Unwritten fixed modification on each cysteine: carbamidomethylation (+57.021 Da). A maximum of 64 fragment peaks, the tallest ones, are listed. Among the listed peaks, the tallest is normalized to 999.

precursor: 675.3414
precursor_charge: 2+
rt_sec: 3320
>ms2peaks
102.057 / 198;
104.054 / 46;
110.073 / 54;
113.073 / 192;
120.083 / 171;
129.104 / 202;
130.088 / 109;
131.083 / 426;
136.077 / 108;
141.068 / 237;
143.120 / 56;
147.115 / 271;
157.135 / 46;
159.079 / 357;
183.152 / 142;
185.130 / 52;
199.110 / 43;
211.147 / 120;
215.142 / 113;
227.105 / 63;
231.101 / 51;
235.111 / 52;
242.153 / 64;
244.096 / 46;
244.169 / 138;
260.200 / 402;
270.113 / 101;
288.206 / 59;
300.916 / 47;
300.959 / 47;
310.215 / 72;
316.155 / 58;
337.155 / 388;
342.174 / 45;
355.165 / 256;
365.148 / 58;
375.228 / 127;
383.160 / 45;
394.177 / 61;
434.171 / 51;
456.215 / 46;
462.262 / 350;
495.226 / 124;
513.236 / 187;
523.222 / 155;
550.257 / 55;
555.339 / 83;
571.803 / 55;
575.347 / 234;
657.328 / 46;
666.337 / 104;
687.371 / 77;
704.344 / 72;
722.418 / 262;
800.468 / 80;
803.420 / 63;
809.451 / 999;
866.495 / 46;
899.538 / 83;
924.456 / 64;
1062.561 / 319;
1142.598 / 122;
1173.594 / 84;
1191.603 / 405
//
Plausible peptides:
- GTEN(-17.03)GVSFLSDLK (more likely than not)
Assigned peaks:
imm E 102.06
imm F 120.08
y(1)-H2O 129.10
y(1)-NH3 130.09
a(2) 131.08
b(2)-H2O 141.07
y(1) 147.12
b(2) 159.08
internal TE 231.10
internal SF 235.11
y(2) 260.20
b(3)-H2O 270.11
internal LSD 316.16
y(3) 375.23
internal EN(-17.03)GV 383.16
y(4) 462.26
b(6)-H2O 523.22
y(5) 575.35
prec-H2O^2+ 666.34
y(6) 722.42
y(7) 809.45
y(10) 1062.56
y(11)-H2O 1173.59
y(11) 1191.60

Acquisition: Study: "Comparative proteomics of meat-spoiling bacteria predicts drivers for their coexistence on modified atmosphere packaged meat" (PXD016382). Recorded for this sample: material: bacterial cells; medium: meat simulation medium; time: exponential growth phase. Protein digestion was performed with trypsin. The measurements used Q Exactive HF-X as the mass spectrometer and HCD for fragmentation.